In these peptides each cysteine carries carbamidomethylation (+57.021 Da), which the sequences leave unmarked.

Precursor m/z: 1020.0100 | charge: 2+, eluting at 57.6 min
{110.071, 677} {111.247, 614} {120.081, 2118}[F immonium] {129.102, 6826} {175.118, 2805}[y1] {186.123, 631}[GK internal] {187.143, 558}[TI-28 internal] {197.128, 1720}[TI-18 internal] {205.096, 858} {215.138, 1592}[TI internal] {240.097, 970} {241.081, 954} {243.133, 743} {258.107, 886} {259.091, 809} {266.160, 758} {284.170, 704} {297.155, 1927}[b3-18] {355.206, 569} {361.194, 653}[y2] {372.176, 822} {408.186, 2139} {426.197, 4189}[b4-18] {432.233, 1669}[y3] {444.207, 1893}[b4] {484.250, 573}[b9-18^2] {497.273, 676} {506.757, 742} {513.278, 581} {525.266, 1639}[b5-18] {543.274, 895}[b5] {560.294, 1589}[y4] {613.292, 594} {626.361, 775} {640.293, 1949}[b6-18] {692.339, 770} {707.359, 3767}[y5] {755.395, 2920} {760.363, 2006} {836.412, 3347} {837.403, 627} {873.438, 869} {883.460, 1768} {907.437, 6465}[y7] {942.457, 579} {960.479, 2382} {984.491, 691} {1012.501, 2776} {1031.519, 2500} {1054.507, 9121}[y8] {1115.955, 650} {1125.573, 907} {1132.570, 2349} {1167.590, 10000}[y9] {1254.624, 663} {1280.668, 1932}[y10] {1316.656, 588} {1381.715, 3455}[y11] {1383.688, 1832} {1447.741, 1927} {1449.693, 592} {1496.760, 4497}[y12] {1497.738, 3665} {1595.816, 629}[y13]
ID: EGKEVDTILFAEFQAWR [near certain]
Modified residues: none | Calculated monoisotopic mass: 2038.0160 Da | Backbone bonds with an ion: 12 of 16 | Organism: Homo sapiens | Stretches of unproven order: E1-E4, A11-E12

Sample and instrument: Species of origin: Homo sapiens. The proteins had been digested by trypsin. The experiment used HCD for fragmentation.